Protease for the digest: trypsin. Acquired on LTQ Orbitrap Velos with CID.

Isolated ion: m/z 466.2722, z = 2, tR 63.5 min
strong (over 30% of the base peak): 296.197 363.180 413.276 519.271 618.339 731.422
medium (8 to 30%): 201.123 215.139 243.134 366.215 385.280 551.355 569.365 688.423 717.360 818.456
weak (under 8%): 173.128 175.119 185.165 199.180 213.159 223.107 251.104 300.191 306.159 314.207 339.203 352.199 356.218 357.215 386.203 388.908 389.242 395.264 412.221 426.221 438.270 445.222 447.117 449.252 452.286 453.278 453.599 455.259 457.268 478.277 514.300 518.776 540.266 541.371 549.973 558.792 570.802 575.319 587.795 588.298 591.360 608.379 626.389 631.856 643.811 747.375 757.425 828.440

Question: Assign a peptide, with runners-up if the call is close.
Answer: ISIVGVGMR (confident)

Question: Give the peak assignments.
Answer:
173.128	a2
175.119	y1
185.165	internal IV-CO
201.123	b2
213.159	internal IV
296.197	b3-H2O
300.191	internal SIV
306.159	y2
314.207	b3
357.215	internal SIVG
363.180	y3
366.215	y7^2+
385.280	a4
395.264	b4-H2O
413.276	b4
445.222	y4-NH3
452.286	b5-H2O
457.268	parent-H2O^2+
519.271	y5
541.371	a6
551.355	b6-H2O
569.365	b6
608.379	b7-H2O
618.339	y6
626.389	b7
731.422	y7
757.425	b8
818.456	y8

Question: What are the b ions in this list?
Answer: b2, b3, b4, b6, b7 and b8.

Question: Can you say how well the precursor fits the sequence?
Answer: The m/z should be 466.2733 in theory, so the error is -2.4 ppm.

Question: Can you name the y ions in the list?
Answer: y1, y2, y3, y5, y6, y7 and y8.

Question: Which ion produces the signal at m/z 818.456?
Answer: It is y8 at m/z 818.456: the last 8 residues (SIVGVGMR), charge 1+.